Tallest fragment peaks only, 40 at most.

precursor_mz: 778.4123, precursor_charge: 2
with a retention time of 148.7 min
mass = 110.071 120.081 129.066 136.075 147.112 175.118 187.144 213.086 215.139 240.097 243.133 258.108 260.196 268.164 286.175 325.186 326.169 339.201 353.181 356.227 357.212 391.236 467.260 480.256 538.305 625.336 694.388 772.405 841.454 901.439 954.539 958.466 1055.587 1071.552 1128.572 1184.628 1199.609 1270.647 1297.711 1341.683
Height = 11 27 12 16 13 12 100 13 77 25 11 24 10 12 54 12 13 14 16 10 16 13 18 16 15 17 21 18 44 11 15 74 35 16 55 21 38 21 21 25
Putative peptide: TLAAAGIGEFSFMLK (prob. 99%)
Formula: C72H114N16O20S
Theoretical neutral mass: 1554.8116 Da
Mass error: -1.0 ppm
Bond coverage: 13 of 14
Residues the ladder does not order: T1-L2
Fragment matches: 187.144 (a2) | 215.139 (b2) | 958.466 (y8) | 1128.572 (y10) | 286.175 (b3) | 1199.609 (y11) | 120.081 (immonium F) | 1341.683 (y13) | 1270.647 (y12) | 467.260 (b6-H2O) | 772.405 (y6) | 625.336 (y5) | 357.212 (b4) | 1071.552 (y9) | 538.305 (y4) | 339.201 (b4-H2O) | 391.236 (y3) | 147.112 (y1) | 268.164 (b3-H2O) | 129.066 (internal AG) | 901.439 (y7) | 260.196 (y2)

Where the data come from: Recorded for this sample: organism: microbial mat metagenome (Epsilon- and Gammaproteobacteria); material: filamentous microbial biofilm; setting: shallow-water marine gas vent, about 3 m depth; extract: total protein, Laemmli buffer and urea, in-gel trypsin digest; method: label-free nanoLC-MS/MS, C18, Q Exactive HF, data-dependent acquisition. Proteins were proteolysed with trypsin.